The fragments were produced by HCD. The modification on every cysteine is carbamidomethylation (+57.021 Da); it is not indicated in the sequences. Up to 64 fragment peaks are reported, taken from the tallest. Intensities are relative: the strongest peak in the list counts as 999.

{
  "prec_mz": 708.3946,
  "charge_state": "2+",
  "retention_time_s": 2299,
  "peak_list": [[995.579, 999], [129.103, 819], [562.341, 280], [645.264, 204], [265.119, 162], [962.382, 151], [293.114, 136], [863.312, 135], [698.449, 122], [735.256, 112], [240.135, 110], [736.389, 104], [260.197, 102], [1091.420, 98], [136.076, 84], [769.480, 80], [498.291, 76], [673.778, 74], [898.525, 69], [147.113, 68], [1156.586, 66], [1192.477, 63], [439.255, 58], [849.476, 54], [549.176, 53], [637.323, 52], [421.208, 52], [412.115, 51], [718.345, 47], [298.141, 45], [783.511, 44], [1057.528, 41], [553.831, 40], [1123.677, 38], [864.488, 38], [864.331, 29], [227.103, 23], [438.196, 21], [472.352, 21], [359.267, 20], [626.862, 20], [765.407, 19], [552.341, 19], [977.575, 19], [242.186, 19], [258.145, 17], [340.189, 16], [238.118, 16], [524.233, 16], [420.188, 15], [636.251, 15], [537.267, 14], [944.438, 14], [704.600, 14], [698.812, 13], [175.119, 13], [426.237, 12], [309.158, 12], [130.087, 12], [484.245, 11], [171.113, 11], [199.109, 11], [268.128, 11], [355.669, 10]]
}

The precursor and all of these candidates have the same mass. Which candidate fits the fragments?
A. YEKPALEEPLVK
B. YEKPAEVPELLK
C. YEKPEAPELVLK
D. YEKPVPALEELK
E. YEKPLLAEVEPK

C.

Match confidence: 0.99
Labelled peaks: 129.103 -> y1-H2O | 130.087 -> y1-NH3 | 136.076 -> imm(Y) | 147.113 -> y1 | 199.109 -> internal-PE-CO | 227.103 -> internal-PE | 240.135 -> internal-EK-H2O | 242.186 -> y2-H2O | 258.145 -> internal-EK | 260.197 -> y2 | 265.119 -> a2 | 293.114 -> b2 | 298.141 -> internal-PEA | 340.189 -> internal-PEL | 359.267 -> y3 | 421.208 -> b3 | 426.237 -> internal-KPEA | 439.255 -> internal-PELV | 472.352 -> y4 | 498.291 -> y9++ | 524.233 -> internal-PEAPE | 552.341 -> internal-PELVL | 553.831 -> y10-NH3++ | 562.341 -> y10++ | 626.862 -> y11++ | 637.323 -> internal-PEAPEL | 698.449 -> y6 | 718.345 -> b6 | 769.480 -> y7 | 898.525 -> y8 | 944.438 -> b8 | 977.575 -> y9-H2O | 995.579 -> y9 | 1057.528 -> b9 | 1123.677 -> y10 | 1156.586 -> b10